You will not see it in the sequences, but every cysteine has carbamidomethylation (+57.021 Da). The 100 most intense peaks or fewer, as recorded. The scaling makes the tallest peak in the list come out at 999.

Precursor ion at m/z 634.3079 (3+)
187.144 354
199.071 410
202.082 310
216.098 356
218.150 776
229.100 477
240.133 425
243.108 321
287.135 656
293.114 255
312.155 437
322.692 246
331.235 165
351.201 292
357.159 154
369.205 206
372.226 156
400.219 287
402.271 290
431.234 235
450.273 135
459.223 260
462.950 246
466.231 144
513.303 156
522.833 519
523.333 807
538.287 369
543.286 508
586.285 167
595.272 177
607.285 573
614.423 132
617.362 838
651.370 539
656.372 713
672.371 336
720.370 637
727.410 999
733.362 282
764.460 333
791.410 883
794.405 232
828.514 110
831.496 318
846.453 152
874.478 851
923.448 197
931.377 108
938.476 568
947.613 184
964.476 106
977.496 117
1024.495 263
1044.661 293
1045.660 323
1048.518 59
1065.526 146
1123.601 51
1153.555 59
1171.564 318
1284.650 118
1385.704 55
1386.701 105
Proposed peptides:
1. NQICTIFTEAKEDGFK | 90%
Mods: only the fixed ones; Elemental formula: C83H129N21O28S; Theoretical neutral mass: 1899.9037 Da; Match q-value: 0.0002; Measured neutral mass: 1899.902 Da; Cleavage: one end was not made by the enzyme; Residues the ladder does not order: N1-Q2, I3-C4, A10-K11, G14-K16
Peaks accounted for:
mz,ion
243.108,b2+
351.201,y3+
466.231,y4+
586.285,y10++
595.272,y5+
794.405,y7+
923.448,y8+
1024.495,y9+
1153.555,y10-H2O+
1171.564,y10+
1284.650,y11+
1385.704,y12+

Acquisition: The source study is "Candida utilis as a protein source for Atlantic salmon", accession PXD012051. The sample is from Salmo salar. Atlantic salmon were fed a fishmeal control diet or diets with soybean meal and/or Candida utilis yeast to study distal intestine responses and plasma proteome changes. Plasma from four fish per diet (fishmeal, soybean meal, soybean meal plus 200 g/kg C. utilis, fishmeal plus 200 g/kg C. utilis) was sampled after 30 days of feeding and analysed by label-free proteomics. The sample: material: blood plasma. Protein cleavage by trypsin. Instrument = Q Exactive.